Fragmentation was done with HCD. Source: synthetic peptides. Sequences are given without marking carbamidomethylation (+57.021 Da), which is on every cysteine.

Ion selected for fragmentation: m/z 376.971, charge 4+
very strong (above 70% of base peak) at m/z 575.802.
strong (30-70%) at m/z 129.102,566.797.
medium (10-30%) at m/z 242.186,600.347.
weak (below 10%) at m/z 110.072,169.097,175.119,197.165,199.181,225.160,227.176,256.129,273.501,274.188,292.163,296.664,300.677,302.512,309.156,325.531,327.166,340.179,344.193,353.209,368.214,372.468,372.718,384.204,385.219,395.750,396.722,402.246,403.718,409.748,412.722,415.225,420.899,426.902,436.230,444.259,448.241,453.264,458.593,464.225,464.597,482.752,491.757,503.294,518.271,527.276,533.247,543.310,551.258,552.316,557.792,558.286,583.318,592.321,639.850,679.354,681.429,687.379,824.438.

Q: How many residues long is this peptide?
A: The peptide has 14 residues.

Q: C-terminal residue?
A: Arginine [R].

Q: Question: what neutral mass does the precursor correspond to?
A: The neutral mass is 1503.855 Da, from (m/z − 1.00728) × 4.

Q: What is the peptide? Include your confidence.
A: ILKPASAHSPTQVR
Estimated confidence: confident, 99%

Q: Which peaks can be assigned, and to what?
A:
110.072: imm H
169.097: int(PA)
175.119: y1
199.181: a2
227.176: b2
242.186: int(LK)
256.129: int(PAS)
273.501: b8^3
274.188: y2
292.163: y5-NH3^2
300.677: y5^2
302.512: b9^3
309.156: int(PTQ-H2O)
327.166: int(PTQ)
344.193: y6^2
372.468: prec-H2O^4
372.718: prec-NH3^4
384.204: y11^3
385.219: y3-NH3
402.246: y3
403.718: y7-H2O^2
409.748: b8^2
412.722: y7^2
426.902: y12^3
444.259: b13^3
448.241: y8^2
453.264: b9^2
464.225: int(PASAH)
464.597: y13^3
482.752: y9-H2O^2
491.757: y9^2
503.294: y4
518.271: y10-H2O^2
527.276: y10^2
543.310: b11-H2O^2
551.258: int(PASAHS)
552.316: b11^2
566.797: y11-H2O^2
575.802: y11^2
583.318: y5-NH3
600.347: y5
639.850: y12^2
681.429: b7
687.379: y6
824.438: y7

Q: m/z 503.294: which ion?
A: The peak at m/z 503.294 is assigned to y4, which represents the last 4 residues (TQVR), charge 1+.

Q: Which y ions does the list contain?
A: y1, y2, y3, y4, y5, y6, y7, y8, y9, y10, y11, y12 and y13.

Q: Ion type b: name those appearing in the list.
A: b2, b7, b8, b9, b11 and b13.